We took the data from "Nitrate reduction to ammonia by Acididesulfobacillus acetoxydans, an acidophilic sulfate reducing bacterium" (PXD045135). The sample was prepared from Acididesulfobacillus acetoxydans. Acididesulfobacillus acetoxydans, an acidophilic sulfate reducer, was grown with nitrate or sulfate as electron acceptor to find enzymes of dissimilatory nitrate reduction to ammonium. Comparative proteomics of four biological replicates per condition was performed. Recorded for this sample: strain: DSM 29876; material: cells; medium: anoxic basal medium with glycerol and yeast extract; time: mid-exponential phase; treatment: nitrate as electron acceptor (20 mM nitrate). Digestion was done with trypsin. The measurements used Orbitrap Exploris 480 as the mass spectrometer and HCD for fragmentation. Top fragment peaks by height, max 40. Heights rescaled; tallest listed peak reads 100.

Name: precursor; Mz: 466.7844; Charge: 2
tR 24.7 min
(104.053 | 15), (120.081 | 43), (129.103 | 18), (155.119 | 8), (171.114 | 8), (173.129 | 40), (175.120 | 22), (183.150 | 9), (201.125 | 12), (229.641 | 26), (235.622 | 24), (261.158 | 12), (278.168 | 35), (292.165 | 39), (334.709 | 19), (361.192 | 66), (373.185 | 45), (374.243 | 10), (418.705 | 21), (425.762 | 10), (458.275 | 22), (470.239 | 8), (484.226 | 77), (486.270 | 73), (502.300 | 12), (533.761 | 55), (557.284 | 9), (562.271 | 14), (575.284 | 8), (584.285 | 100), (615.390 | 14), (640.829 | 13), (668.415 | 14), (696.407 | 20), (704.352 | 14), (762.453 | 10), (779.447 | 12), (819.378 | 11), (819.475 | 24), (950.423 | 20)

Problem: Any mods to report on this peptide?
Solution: No, none to report.

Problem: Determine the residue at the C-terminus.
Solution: Lysine (K).

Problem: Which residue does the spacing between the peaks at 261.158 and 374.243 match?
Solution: They sit 113.085 apart, and that matches leucine or isoleucine (L/I) (residue mass 113.084).

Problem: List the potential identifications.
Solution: LGFIQINK (very high)

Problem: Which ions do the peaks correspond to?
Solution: imm(F) = 120.081 | y7+ = 819.475 | precursor-NH3++ = 458.275 | y1-H2O+ = 129.103 | y5+ = 615.390 | y2+ = 261.158 | y4+ = 502.300 | y6+ = 762.453 | y3+ = 374.243 | b2+ = 171.114

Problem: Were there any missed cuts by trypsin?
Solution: Zero.